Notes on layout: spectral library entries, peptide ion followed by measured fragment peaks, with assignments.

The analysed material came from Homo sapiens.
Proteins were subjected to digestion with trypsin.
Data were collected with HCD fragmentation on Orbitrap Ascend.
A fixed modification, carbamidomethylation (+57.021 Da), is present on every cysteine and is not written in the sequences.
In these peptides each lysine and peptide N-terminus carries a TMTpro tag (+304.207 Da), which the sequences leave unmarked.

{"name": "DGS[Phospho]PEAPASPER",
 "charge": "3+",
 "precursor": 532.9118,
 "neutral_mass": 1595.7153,
 "mz": [141.102, 158.092, 167.081, 169.097, 175.119, 196.108, 199.107, 227.102, 242.077, 256.129, 270.072, 298.139, 299.169, 305.214, 307.673, 308.174, 319.666, 321.670, 322.172, 328.671, 341.181, 363.690, 364.190, 372.696, 377.688, 384.187, 385.099, 386.192, 386.693, 387.104, 399.210, 401.214, 420.241, 422.212, 451.319, 471.219, 474.727, 477.263, 483.769, 488.246, 528.273, 541.272, 545.282, 546.284, 559.283, 564.294, 580.362, 638.325, 639.308, 643.337, 644.262, 656.335, 697.395, 727.372, 744.384, 772.379, 797.411, 815.422, 825.405, 838.404, 843.416, 856.414, 870.356, 941.393],
 "int": [14, 1, 1, 9, 10, 2, 4, 8, 3, 4, 3, 2, 19, 2, 4, 79, 6, 1, 29, 37, 1, 2, 3, 12, 2, 6, 4, 1, 27, 3, 1, 10, 12, 3, 5, 2, 1, 2, 2, 24, 1, 2, 1, 29, 30, 1, 2, 2, 3, 4, 3, 100, 1, 19, 3, 20, 1, 4, 2, 3, 17, 3, 7, 6],
 "ann": ["internal-AP-CO", "y1-NH3", "", "internal-AP", "y1", "", "internal-PE-CO", "internal-PE", "", "internal-PAS", "", "internal-PEA", "", "tag ion", "", "", "y6-H2O²⁺", "", "", "y6²⁺", "", "", "y7²⁺", "", "", "y3-NH3", "", "", "", "", "", "y3", "b1", "", "", "y4-NH3", "", "b2", "", "y4", "", "y5-H2O", "", "b3-H3PO4", "y5", "", "", "y6-H2O", "y6-NH3", "b4-H3PO4", "b3", "y6", "", "y7", "", "b5-H3PO4", "", "", "", "y8-H2O", "b6-H3PO4", "y8", "b5", "b6"]}
P(correct): 99%

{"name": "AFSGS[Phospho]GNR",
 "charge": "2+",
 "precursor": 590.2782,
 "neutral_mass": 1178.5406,
 "mz": [158.092, 175.119, 230.170, 346.183, 374.235, 376.251, 510.807, 512.310, 523.319, 526.284, 532.283, 532.775, 541.288, 541.327, 550.294, 610.352, 689.414, 690.417, 706.326, 736.394, 852.406, 903.411, 907.454, 908.430, 909.431, 919.436, 920.433, 924.442, 926.451],
 "int": [1, 3, 1, 3, 3, 2, 2, 1, 2, 6, 5, 3, 100, 3, 8, 2, 1, 2, 2, 2, 2, 1, 1, 1, 1, 3, 9, 7, 8],
 "ann": ["y1-NH3", "y1", "", "y3", "", "b1", "", "", "b2", "", "", "", "parent-H3PO4²⁺", "", "", "b3", "", "", "y7-H3PO4", "b5-H3PO4", "", "", "b7-H3PO4", "", "", "", "", "", ""]}
P(correct): 95%